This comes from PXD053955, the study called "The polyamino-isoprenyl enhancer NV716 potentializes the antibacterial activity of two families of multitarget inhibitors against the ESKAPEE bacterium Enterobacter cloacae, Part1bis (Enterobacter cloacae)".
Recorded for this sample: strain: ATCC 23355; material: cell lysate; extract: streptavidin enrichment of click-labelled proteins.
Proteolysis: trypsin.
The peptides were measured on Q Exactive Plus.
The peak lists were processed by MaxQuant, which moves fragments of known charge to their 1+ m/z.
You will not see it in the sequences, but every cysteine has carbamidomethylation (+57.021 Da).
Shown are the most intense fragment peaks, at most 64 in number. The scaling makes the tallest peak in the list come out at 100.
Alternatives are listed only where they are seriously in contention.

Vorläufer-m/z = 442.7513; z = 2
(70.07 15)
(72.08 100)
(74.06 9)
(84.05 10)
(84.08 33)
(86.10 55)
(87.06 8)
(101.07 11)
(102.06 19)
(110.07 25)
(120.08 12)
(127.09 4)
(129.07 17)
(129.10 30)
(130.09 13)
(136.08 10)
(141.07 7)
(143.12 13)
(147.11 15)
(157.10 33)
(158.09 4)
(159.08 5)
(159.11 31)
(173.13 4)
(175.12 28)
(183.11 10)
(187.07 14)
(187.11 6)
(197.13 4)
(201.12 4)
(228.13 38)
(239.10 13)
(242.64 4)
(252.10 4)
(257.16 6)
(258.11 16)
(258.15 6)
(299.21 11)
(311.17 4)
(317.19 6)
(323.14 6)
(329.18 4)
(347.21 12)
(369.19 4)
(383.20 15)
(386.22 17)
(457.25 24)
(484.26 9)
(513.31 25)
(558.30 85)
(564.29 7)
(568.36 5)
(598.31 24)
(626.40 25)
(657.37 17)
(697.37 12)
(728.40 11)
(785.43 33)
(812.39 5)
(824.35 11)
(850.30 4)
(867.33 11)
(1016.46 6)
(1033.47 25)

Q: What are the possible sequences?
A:
- VGAVTAPNR (99%)

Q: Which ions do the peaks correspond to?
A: 70.07 is imm P, 72.08 is imm V, 74.06 is imm T, 87.06 is imm N, 101.07 is int(GA-CO), 129.07 is int(GA), 129.10 is a2, 157.10 is b2, 158.09 is y1-NH3, 173.13 is int(VT-CO), 175.12 is y1, 183.11 is int(VT-H2O), 201.12 is int(VT), 228.13 is b3, 329.18 is y6++, 369.19 is y3-NH3, 386.22 is y3, 457.25 is y4, 558.30 is y5, 657.37 is y6, 728.40 is y7, 785.43 is y8

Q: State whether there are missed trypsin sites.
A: No site was missed.

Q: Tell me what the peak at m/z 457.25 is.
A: m/z 457.25: y4, the last 4 residues (APNR), charge 1+.